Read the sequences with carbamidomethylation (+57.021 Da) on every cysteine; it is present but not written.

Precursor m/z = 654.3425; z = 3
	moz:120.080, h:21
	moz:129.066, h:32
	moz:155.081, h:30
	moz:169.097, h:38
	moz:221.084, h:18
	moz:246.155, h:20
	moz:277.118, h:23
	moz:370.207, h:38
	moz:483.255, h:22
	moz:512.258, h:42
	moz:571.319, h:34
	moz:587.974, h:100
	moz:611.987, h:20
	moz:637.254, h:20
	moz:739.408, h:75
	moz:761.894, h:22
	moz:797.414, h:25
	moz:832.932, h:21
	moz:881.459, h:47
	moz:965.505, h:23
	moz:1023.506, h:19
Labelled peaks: 246.155 (y2 +AR); 571.319 (y5 +PVE); 739.408 (y7 +PA); 370.207 (y7++); 965.505 (y9 +PE); 483.255 (y9++); 761.894 (y14++); 797.414 (y15++ +A); 832.932 (y16++ +A); 881.459 (y17++ +P); 587.974 (y17+++); 129.066 (b2 +GA); 169.097 (internal AP)
Best match: GAAPAADKADKPEPAPVEAR (probable)
Modifications: none
Molecular formula: C84H137N25O29
Calculated monoisotopic mass: 1960.0014 Da
Intensity explained: 72%
Backbone bonds with an ion: 9 of 19
Residues the ladder does not order: G1-A2, D7-K11, P12-E13, P14-A15, P16-E18, A19-R20

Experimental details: The sample: material: biological traces on historical clothing; extract: SDS-PAGE single band, trypsin digest. Digested with trypsin. Data were collected on Orbitrap Astral.